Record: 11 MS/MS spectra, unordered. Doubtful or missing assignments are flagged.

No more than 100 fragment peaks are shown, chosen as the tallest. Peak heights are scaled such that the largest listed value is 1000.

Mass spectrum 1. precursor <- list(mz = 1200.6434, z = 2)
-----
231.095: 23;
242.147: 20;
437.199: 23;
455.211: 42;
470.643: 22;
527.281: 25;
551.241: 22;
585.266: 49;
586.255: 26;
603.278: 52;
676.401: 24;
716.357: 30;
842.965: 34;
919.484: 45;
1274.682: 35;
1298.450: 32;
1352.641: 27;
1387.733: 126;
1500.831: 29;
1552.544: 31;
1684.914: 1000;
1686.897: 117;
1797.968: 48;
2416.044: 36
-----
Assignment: QLTEMLPSILNQLGADSLTSLR
Confidence in the match: 90%
Interpreted peaks: int. TE (231.095) | b2 (242.147) | b4-NH3 (455.211) | b5-H2O (585.266) | b5-NH3 (586.255) | b5 (603.278) | y6 (676.401) | b6 (716.357) | y16^2 (842.965) | y9 (919.484) | y12 (1274.682) | y13 (1387.733) | y14 (1500.831) | y16 (1684.914)

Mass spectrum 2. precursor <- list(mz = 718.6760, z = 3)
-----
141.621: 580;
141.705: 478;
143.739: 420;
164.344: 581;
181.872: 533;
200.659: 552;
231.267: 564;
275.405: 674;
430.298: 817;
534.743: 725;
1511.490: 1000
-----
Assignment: HCDQNLVASDAPGEEGTGILK
Confidence in the match: 60%
Interpreted peaks: y4 (430.298)

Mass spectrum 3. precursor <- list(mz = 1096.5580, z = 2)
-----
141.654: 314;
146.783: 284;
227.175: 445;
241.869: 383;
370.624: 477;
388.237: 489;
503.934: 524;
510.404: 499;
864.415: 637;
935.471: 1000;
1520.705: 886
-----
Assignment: ATGTNRGFQGCVQSLAVNGRR
Confidence in the match: 60%
Alternative assignments: LLLEAMDELEVAFNNTNVR via the M+1 peak, 10%
Interpreted peaks, taking the likeliest candidate: y3 (388.237) | b15 (1520.705)

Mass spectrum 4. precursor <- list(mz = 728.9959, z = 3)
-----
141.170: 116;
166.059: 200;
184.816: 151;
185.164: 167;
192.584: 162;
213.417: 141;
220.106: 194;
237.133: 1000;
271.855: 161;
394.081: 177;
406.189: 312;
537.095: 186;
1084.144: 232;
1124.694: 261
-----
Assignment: HVDQEDAIEAYHGVCQTNR
Confidence in the match: 60%
Interpreted peaks: b2 (237.133)

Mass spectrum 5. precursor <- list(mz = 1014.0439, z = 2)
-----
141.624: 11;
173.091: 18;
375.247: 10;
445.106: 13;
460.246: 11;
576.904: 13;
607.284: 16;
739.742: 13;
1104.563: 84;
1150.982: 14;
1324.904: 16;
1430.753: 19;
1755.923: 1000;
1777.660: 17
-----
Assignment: TAVPPGLSSLPLTSVGNTGMK
Confidence in the match: 60%
Interpreted peaks: b2 (173.091) | y6 (607.284) | y11 (1104.563) | y18 (1755.923)

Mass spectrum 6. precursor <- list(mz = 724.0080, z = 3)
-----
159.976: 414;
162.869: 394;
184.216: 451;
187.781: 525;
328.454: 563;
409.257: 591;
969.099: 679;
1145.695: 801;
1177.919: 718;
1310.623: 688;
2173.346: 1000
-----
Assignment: SFSSPTQCSHCTSLM(+15.99)VGLIR
Confidence in the match: 60%
Interpreted peaks: y7^2 (409.257)

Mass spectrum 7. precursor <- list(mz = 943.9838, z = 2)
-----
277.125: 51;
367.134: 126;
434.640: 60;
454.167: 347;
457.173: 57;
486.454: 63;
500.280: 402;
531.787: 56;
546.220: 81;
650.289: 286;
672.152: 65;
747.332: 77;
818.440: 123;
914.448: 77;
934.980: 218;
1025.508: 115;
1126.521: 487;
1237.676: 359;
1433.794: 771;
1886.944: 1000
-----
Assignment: DNHSPVPIITPTDPIDR
Confidence in the match: 90%
Interpreted peaks: b3 (367.134) | b4 (454.167) | y4 (500.280) | b6 (650.289) | b7 (747.332) | y8 (914.448) | p-H2O^2 (934.980) | y11 (1237.676) | y13 (1433.794) | p (1886.944)

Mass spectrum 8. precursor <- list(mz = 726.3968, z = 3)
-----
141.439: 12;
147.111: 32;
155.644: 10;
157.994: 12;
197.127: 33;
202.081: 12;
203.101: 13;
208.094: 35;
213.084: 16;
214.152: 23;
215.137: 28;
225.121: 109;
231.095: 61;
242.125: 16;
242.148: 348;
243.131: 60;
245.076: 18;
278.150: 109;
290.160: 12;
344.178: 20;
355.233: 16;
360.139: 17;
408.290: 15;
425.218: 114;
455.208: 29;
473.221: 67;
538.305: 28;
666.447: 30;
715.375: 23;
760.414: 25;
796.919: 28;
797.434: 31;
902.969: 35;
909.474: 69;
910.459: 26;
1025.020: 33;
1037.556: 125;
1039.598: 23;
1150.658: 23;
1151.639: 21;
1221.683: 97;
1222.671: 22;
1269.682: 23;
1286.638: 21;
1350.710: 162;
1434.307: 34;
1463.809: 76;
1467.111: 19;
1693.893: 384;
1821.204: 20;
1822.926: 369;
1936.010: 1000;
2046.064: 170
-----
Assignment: LQLETEIEALKEELLFMK
Confidence in the match: 99%
Interpreted peaks: y1 (147.111) | int. ET-CO (203.101) | int. ET-H2O (213.084) | a2 (214.152) | int. LE-CO (215.137) | b2-NH3 (225.121) | int. ET (231.095) | b2 (242.148) | int. LE (243.131) | y2 (278.150) | int. LET (344.178) | b3 (355.233) | int. ETE (360.139) | y3 (425.218) | int. LETE (473.221) | y4 (538.305) | y13^2 (796.919) | y15-H2O^2 (902.969) | y7 (909.474) | y8 (1037.556) | y9 (1150.658) | y10 (1221.683) | y11 (1350.710) | y12 (1463.809) | y14 (1693.893) | y15 (1822.926) | y16 (1936.010) | y17-H2O (2046.064)

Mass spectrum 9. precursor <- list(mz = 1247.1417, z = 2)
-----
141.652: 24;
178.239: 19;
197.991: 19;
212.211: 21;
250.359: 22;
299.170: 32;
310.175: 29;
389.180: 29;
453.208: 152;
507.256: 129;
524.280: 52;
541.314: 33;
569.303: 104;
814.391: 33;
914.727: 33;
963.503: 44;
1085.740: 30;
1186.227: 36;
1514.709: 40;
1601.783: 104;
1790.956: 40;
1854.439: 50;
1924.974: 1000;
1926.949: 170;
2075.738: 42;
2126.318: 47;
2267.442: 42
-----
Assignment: QGLNGVPILSEEELSLLDEFYK
Confidence in the match: 90%
Interpreted peaks: b3 (299.170) | y2 (310.175) | b5-NH3 (453.208) | b6 (569.303) | y6 (814.391) | y12 (1514.709) | y16 (1924.974)

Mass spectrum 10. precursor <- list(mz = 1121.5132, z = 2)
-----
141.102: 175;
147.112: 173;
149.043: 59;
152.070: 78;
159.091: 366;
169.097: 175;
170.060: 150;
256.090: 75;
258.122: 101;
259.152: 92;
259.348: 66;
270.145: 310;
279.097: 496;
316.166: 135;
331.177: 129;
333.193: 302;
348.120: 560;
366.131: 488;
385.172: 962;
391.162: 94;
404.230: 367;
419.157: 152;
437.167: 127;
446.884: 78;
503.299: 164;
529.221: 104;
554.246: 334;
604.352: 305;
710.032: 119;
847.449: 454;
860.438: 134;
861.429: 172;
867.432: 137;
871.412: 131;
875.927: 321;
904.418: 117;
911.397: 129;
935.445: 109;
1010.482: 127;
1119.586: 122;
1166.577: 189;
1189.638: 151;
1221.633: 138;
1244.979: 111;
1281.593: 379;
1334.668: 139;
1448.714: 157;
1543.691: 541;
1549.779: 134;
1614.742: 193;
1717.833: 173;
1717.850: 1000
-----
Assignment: MESAGGFKLGMEPLSGGGVC[+58.0055]EK
Confidence in the match: 60%
Interpreted peaks: y1 (147.112) | b3 (348.120) | a4 (391.162) | b4 (419.157) | y3 (437.167) | b9-NH3 (904.418)

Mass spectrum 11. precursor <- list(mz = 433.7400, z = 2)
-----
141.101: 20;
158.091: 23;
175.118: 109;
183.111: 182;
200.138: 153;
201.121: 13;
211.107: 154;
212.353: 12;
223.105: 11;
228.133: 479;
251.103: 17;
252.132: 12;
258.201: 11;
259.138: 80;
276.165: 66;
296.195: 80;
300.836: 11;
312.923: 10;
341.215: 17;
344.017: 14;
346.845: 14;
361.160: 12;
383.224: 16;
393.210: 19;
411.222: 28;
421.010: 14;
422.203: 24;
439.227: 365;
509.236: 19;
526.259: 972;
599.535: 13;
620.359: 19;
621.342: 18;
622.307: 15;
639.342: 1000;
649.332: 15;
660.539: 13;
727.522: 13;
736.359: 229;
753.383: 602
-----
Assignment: LNISYTR
Confidence in the match: 99%
Interpreted peaks: y1-NH3 (158.091) | y1 (175.118) | int. IS-H2O (183.111) | a2 (200.138) | int. IS (201.121) | b2-NH3 (211.107) | int. SY-CO (223.105) | b2 (228.133) | int. SY (251.103) | y2-NH3 (259.138) | y2 (276.165) | b3 (341.215) | b4-NH3 (411.222) | y3-NH3 (422.203) | y3 (439.227) | y4-NH3 (509.236) | y4 (526.259) | y5 (639.342) | y6-NH3 (736.359) | y6 (753.383)

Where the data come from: Taxon: Homo sapiens. The peptides result from digestion with trypsin. Instrument: Q Exactive. Charge deconvolution was applied to those fragments whose charge was readable.